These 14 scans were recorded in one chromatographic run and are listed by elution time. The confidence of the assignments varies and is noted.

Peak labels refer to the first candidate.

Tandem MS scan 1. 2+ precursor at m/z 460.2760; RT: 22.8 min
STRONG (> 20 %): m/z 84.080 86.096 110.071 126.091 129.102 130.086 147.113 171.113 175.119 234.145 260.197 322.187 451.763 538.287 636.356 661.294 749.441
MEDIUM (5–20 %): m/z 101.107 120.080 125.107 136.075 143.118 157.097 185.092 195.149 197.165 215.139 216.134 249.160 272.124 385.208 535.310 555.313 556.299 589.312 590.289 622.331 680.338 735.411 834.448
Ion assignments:
147.113  y(1)
234.145  y(2)
535.310  y(5)
636.356  y(6)
749.441  y(7)
171.113  b(1)
129.102  y(1)-18
130.086  y(1)-17
216.134  y(2)-18
555.313  b(5)-18
556.299  b(5)-17
143.118  a(1)
451.763  prec-17^2
215.139  int(LT)
84.080  imm. K-17
86.096  imm. L/I
101.107  imm. K
Ranking:
1. [Acetyl]-KLTSTISK	probable

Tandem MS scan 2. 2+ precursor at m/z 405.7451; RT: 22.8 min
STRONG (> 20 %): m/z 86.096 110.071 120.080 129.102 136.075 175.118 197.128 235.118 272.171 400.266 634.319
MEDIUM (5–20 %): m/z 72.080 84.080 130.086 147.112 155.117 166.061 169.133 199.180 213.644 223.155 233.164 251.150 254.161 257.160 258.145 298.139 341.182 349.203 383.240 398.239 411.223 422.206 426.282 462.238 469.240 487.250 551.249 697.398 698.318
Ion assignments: nothing assigned
Ranking: unknown

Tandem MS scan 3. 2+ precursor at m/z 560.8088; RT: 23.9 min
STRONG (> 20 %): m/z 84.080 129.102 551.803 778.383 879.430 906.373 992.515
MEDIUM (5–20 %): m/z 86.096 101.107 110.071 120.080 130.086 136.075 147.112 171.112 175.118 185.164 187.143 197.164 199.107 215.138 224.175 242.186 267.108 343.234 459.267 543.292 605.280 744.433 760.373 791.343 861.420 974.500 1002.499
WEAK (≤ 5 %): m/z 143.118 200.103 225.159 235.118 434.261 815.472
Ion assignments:
175.118  y(1)
459.267  y(4)
778.383  y(6)
879.430  y(7)
992.515  y(8)
242.186  b(2)
343.234  b(3)
760.373  y(6)-18
861.420  y(7)-18
974.500  y(8)-18
224.175  b(2)-18
225.159  b(2)-17
543.292  b(4)-18
101.107  a(1)
551.803  prec-18^2
143.118  int(GL-28)
171.112  int(GL)
187.143  int(LT-28)
215.138  int(LT)
84.080  imm. K-17
86.096  imm. L/I
Ranking:
1. KLTW[Dioxidation]TNGLR	probable

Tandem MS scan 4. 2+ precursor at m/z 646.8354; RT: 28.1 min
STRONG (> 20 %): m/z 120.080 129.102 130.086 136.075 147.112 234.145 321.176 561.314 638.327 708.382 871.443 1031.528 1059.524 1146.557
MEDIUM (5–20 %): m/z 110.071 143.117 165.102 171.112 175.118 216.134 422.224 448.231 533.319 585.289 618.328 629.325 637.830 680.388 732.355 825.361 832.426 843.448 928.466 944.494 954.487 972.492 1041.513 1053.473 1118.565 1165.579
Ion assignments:
147.112  y(1)
234.145  y(2)
321.176  y(3)
422.224  y(4)
585.289  y(5)
732.355  y(6)
448.231  b(3)
561.314  b(4)
708.382  b(5)
871.443  b(6)
972.492  b(7)
1059.524  b(8)
1146.557  b(9)
129.102  y(1)-18
130.086  y(1)-17
216.134  y(2)-18
954.487  b(7)-18
1041.513  b(8)-18
533.319  a(4)
680.388  a(5)
843.448  a(6)
944.494  a(7)
1031.528  a(8)
1118.565  a(9)
637.830  prec-18^2
638.327  prec-17^2
120.080  imm. F
136.075  imm. Y
Ranking:
1. RYQIFYTSSK	confident

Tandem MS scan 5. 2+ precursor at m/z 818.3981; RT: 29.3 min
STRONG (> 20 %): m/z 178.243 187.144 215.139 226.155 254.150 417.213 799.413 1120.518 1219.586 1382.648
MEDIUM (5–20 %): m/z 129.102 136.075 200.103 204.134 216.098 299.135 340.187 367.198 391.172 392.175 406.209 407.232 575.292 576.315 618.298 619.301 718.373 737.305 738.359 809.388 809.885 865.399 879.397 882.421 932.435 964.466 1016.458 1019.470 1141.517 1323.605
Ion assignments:
204.134  y(2)
367.198  y(3)
575.292  y(5)
738.359  y(6)
932.435  y(8)
1019.470  y(9)
1120.518  y(10)
1219.586  y(11)
1382.648  y(12)
254.150  b(2)
417.213  b(3)
129.102  y(1)-18
226.155  a(2)
809.388  prec-18^2
809.885  prec-17^2
136.075  imm. Y
Ranking:
1. [Delta:H(2)C(2)]-NLYVTSGHYAHYGK	likely

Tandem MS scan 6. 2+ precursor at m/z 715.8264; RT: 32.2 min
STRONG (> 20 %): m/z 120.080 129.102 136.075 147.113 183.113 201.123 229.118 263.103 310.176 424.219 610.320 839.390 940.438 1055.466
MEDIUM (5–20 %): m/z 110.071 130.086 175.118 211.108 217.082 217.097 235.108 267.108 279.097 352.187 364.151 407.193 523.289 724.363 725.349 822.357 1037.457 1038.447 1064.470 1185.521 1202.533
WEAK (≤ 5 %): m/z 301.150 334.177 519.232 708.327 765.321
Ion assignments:
147.113  y(1)
310.176  y(2)
424.219  y(3)
523.289  y(4)
610.320  y(5)
725.349  y(6)
839.390  y(7)
940.438  y(8)
1055.466  y(9)
1202.533  y(10)
229.118  b(2)
129.102  y(1)-18
130.086  y(1)-17
407.193  y(3)-17
708.327  y(6)-17
822.357  y(7)-17
1037.457  y(9)-18
1038.447  y(9)-17
519.232  y(9)-18^2
211.108  b(2)-18
201.123  a(2)
217.082  int(DT)
235.108  int(FD-28)
263.103  int(FD)
301.150  int(SVN)
364.151  int(FDT)
120.080  imm. F
136.075  imm. Y
Ranking:
1. EVFDTNN[Deamidated]SVNYK	possible
2. EVFDTN[Deamidated]NSVNYK	possible

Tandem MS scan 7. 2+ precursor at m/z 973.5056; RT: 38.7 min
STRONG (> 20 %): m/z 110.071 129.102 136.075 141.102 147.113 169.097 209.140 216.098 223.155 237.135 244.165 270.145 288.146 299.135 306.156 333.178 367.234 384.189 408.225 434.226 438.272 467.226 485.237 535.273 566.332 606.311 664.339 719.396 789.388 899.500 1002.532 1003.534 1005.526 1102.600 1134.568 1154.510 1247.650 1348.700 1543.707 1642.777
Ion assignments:
147.113  y(1)
333.178  y(3)
434.226  y(4)
535.273  y(5)
606.311  y(6)
719.396  y(7)
1005.526  y(10)
1134.568  y(11)
1247.650  y(12)
1348.700  y(13)
169.097  b(2)
270.145  b(3)
384.189  b(4)
485.237  b(5)
129.102  y(1)-18
467.226  b(5)-18
141.102  a(2)
216.098  int(TN)
Ranking:
1. PATNTLTLENATIATTADK	confident

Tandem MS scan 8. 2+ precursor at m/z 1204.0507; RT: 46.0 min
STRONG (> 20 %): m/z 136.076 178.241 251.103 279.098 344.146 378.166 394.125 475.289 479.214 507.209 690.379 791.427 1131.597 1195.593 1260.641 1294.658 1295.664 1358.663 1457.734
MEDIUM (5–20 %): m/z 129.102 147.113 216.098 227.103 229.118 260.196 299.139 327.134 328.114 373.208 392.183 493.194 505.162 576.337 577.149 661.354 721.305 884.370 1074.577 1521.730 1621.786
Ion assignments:
147.113  y(1)
260.196  y(2)
475.289  y(4)
576.337  y(5)
690.379  y(6)
791.427  y(7)
1195.593  y(11)
1358.663  y(12)
1521.730  y(13)
229.118  b(2)
344.146  b(3)
507.209  b(4)
721.305  b(6)
884.370  b(7)
129.102  y(1)-18
1074.577  y(10)-64
1131.597  y(11)-64
1294.658  y(12)-64
1457.734  y(13)-64
479.214  a(4)
216.098  int(TN)
251.103  int(DY-28)
279.098  int(DY)
299.139  int(YY-28)
327.134  int(YY)
378.166  int(DYV)
394.125  int(DDY)
493.194  int(DDYV)
136.076  imm. Y
1295.664  y(12)-64+i
Ranking:
1. LDDYVDYYYGSM[Oxidation]LTNTSQIK with an M+2 precursor	confident

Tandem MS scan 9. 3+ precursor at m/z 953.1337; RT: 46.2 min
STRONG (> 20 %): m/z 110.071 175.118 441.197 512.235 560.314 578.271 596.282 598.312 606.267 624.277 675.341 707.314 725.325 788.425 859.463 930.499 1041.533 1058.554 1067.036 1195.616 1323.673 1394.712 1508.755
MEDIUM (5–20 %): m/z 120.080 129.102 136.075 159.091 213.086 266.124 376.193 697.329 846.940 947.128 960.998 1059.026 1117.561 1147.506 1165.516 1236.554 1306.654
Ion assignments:
175.118  y(1)
376.193  y(3)
560.314  y(5)
675.341  y(6)
788.425  y(7)
859.463  y(8)
930.499  y(9)
1058.554  y(10)
1195.616  y(11)
598.312  y(11)^2
1323.673  y(12)
1394.712  y(13)
1508.755  y(14)
846.940  y(16)^2
960.998  y(18)^2
1067.036  y(20)^2
1117.561  y(21)^2
624.277  b(5)
725.325  b(6)
1165.516  b(10)
1236.554  b(11)
1041.533  y(10)-17
1306.654  y(12)-17
606.267  b(5)-18
707.314  b(6)-18
1147.506  b(10)-18
596.282  a(5)
697.329  a(6)
947.128  prec-18^3
213.086  int(PD)
266.124  int(QH)
441.197  int(PDLD)
512.235  int(PDLDA)
110.071  imm. H
159.091  imm. W
Ranking:
1. TGWEKTPDLDAINAQHQAALDALNSR with a sodium ion in place of a proton (+21.982 Da) (unlocalised)	probable

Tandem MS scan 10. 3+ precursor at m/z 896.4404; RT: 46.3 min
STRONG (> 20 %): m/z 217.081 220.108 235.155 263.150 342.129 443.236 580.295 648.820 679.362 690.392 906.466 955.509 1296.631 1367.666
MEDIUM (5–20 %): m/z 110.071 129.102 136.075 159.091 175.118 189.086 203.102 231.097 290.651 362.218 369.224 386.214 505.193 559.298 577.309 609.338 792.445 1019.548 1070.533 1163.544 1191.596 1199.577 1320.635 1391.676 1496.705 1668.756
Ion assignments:
175.118  y(1)
386.214  y(3)
443.236  y(4)
580.295  y(5)
290.651  y(5)^2
679.362  y(6)
792.445  y(7)
955.509  y(8)
1070.533  y(9)
1199.577  y(10)
1296.631  y(11)
648.820  y(11)^2
1367.666  y(12)
1496.705  y(13)
1668.756  y(15)
1163.544  y(22)^2
263.150  b(2)
362.218  b(3)
577.309  b(6)
690.392  b(7)
906.466  b(9)
1019.548  b(10)
1191.596  b(12)
1320.635  b(13)
1391.676  b(14)
559.298  b(6)-18
235.155  a(2)
189.086  int(TD-28)
217.081  int(TD)
342.129  int(PED)
505.193  int(PEDY)
110.071  imm. H
136.075  imm. Y
Ranking:
1. [Delta:H(2)C(2)]-VHVGSALTDLGDEAPEDYIVHGPNR	probable

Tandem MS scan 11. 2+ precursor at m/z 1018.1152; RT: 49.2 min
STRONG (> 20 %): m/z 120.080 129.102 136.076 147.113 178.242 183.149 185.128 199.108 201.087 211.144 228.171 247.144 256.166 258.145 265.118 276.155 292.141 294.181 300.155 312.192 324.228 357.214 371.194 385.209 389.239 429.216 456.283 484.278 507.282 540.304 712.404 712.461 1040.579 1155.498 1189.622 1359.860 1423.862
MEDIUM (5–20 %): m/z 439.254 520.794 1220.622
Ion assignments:
147.113  y(1)
276.155  y(2)
389.239  y(3)
712.461  y(6)
1423.862  y(13)
185.128  b(2)
256.166  b(3)
385.209  b(4)
484.278  b(5)
1040.579  b(10)
520.794  b(10)^2
129.102  y(1)-18
258.145  y(2)-18
1359.860  y(13)-64
228.171  a(3)
357.214  a(4)
456.283  a(5)
300.155  int(AEV)
324.228  int(PLI)
429.216  int(PALM[Oxidation])
Ranking:
1. ALAEVKPALM[Oxidation]IAVPLIIEK	confident

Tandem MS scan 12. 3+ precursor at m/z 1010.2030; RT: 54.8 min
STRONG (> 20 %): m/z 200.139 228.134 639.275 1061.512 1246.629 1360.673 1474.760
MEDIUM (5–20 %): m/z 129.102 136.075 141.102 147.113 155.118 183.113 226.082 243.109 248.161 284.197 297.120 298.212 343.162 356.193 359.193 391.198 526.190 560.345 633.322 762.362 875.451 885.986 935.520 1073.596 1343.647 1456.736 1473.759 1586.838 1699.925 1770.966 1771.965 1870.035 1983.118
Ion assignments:
147.113  y(1)
1246.629  y(12)
1360.673  y(13)
1473.759  y(14)
1586.838  y(15)
1699.925  y(16)
1770.966  y(17)
885.986  y(17)^2
935.520  y(18)^2
1983.118  y(19)
1073.596  y(20)^2
228.134  b(2)
356.193  b(3)
129.102  y(1)-18
1343.647  y(13)-17
1456.736  y(14)-17
639.275  b(6)-17
200.139  a(2)
243.109  int(QN)
284.197  int(LVA)
298.212  int(ALL)
343.162  int(DNL)
391.198  int(NLY)
136.075  imm. Y
1474.760  y(14)+i
1771.965  y(17)+i
Ranking:
1. NIQNADNLYLVALLINSKGEIENAAEAK	possible

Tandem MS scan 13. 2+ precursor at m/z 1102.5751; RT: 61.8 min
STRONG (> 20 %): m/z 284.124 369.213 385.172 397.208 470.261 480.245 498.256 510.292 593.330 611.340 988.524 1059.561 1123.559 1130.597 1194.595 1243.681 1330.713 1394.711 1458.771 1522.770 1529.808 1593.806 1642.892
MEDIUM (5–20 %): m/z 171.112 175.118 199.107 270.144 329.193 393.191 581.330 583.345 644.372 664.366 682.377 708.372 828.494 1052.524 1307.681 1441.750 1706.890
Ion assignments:
175.118  y(1)
393.191  y(3)
708.372  y(6)
1052.524  y(9)
1123.559  y(10)
1194.595  y(11)
1307.681  y(12)
1394.711  y(13)
1522.770  y(14)
1593.806  y(15)
1706.890  y(16)
199.107  b(2)
270.144  b(3)
385.172  b(4)
498.256  b(5)
611.340  b(6)
682.377  b(7)
329.193  y(3)-64
644.372  y(6)-64
828.494  y(8)-64
988.524  y(9)-64
1059.561  y(10)-64
1130.597  y(11)-64
1243.681  y(12)-64
1330.713  y(13)-64
1458.771  y(14)-64
1529.808  y(15)-64
1642.892  y(16)-64
480.245  b(5)-18
593.330  b(6)-18
664.366  b(7)-18
171.112  a(2)
470.261  a(5)
583.345  a(6)
284.124  int(PAD)
397.208  int(PADI)
510.292  int(PADIL)
581.330  int(PADILA)
Ranking:
1. TPADILAQSLAAC[Carbamidomethyl]ALTTIAM[Oxidation]R	confident

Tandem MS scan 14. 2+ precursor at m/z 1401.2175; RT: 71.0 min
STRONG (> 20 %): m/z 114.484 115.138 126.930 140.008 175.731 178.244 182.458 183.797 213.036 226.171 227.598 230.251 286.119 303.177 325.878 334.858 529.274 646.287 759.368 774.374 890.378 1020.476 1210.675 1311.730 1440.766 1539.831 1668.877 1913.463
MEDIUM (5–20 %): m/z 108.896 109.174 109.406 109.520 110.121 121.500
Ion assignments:
303.177  y(3)
529.274  y(5)
774.374  y(8)
1210.675  y(12)
1311.730  y(13)
1440.766  y(14)
1539.831  y(15)
1668.877  y(16)
646.287  b(5)
759.368  b(6)
1020.476  b(8)
286.119  b(2)-18
Ranking:
1. [Acetyl]-NFLDNLNFIEVETPILIGSTPEGAR	unlikely

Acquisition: The origin of the sample is Prevotella intermedia ATCC 25611 = DSM 20706. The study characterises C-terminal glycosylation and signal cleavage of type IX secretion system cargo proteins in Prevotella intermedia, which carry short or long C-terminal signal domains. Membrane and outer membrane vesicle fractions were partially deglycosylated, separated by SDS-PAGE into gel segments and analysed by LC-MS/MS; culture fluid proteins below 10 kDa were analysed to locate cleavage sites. Conditions of this sample: strain: ATCC 25611; medium: brain-heart infusion and tryptic soy broth with hemin, vitamin K and cysteine; time: 24 h growth. Digestion of the proteins employed trypsin. The experiment used Orbitrap Fusion Lumos as its mass spectrometer.